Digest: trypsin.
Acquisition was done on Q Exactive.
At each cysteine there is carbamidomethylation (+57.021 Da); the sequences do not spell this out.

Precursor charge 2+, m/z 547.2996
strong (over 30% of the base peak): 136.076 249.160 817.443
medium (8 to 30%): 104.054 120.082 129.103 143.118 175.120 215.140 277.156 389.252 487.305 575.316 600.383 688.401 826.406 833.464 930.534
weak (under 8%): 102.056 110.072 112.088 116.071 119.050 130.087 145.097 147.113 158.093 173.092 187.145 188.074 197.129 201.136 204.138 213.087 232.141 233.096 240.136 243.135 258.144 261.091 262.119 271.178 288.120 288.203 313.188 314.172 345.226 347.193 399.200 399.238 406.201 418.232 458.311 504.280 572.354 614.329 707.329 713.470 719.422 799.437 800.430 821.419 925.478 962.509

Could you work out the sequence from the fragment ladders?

Precursor m/z = 547.2996, charge = 2+, neutral mass = 1092.585 Da.

y ladder from the C-terminus, baseline water + proton = 19.018:
y1 175.120: +156.102 = R
y2 288.203: +113.083 = L/I
y3 389.252: +101.049 = T
y4 504.280: +115.028 = D
y5 575.316: +71.036 = A
y6 688.401: +113.085 = L/I
y7 817.443: +129.042 = E
y8 930.534: +113.091 = L/I
Gap from the last y ion to MH+: 163.06 = Y

In the b series, reading runs from the N-terminus and begins at a proton (1.007):
b2 277.156: +276.149 = a gap, perhaps L/I + Y
b3 406.201: +129.045 = E

Answer: the peptide is YLELADTIR, with calculated mass 1092.582 Da. Telling L from I takes more than these masses.

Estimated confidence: almost certain, 99%
Identified fragments: 175.120 -> y1, 288.203 -> y2, 389.252 -> y3, 504.280 -> y4, 575.316 -> y5, 688.401 -> y6, 817.443 -> y7, 930.534 -> y8, 277.156 -> b2, 406.201 -> b3, 158.093 -> y1-NH3, 271.178 -> y2-NH3, 799.437 -> y7-H2O, 249.160 -> a2, 187.145 -> internal TI-CO, 197.129 -> internal TI-H2O, 215.140 -> internal TI, 243.135 -> internal LE, 288.120 -> internal ADT, 314.172 -> internal ELA, 102.056 -> E immonium, 112.088 -> R-NH3 immonium, 136.076 -> Y immonium